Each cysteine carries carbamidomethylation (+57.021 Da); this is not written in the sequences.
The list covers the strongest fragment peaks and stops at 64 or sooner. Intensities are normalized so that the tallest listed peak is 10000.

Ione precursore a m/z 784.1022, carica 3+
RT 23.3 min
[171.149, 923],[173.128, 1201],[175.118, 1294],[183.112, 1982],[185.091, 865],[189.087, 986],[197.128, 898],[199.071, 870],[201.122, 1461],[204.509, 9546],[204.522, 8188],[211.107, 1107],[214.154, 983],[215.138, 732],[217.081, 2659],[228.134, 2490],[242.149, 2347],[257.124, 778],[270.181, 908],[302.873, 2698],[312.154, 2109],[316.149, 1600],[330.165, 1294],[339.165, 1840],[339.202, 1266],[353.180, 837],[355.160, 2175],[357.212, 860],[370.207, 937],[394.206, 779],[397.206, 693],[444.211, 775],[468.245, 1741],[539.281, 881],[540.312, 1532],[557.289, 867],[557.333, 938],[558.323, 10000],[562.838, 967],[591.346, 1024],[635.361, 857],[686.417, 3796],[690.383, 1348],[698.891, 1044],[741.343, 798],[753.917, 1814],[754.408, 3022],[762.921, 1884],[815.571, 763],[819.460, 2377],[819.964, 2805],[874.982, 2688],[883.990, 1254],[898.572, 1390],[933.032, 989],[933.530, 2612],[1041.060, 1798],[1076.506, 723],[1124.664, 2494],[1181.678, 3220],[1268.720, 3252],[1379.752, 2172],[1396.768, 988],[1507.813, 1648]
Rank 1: GVLSEVQLQQSGPELVKPGASVK [99%]
Mods: none; Elemental formula: C103H176N28O34; Precursor mass error: -2.4 ppm; Bonds covered: 12 of 22; Neutral mass: 2349.285 Da; Cleavage: one end was not made by the enzyme; Order not shown by the fragments: G1-L3, V6-Q7, P13-E14, L15-V16, P18-K23
Assignments: int LS-CO = 173.128, int LS-H2O = 183.112, int SE-CO = 189.087, int SE-H2O = 199.071, int LS = 201.122, int QL-CO = 214.154, int SE = 217.081, int VQ = 228.134, int QL = 242.149, int QQ = 257.124, b(3) = 270.181, int LSE-H2O = 312.154, int SEV = 316.149, int LSE = 330.165, b(4)-H2O = 339.202, b(4) = 357.212, int QLQ = 370.207, int GPEL = 397.206, int SEVQ = 444.211, b(5)-H2O = 468.245, y(6)-H2O = 540.312, y(6) = 558.323, y(11)^2 = 562.838, y(12)^2 = 591.346, y(7) = 686.417, y(14)-NH3^2 = 690.383, y(14)^2 = 698.891, y(15)-H2O^2 = 753.917, y(15)-NH3^2 = 754.408, y(15)^2 = 762.921, y(16)^2 = 819.460, y(16)^2 isotope = 819.964, y(17)-NH3^2 = 874.982, y(9) = 898.572, y(18)^2 = 933.032, y(20)^2 = 1041.060, y(11) = 1124.664, y(12) = 1181.678, y(13) = 1268.720, y(14)-NH3 = 1379.752, y(14) = 1396.768, y(15)-NH3 = 1507.813

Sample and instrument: The sample derives from Mus musculus. Protease: trypsin. Precursors were fragmented using HCD; instrument: Q Exactive.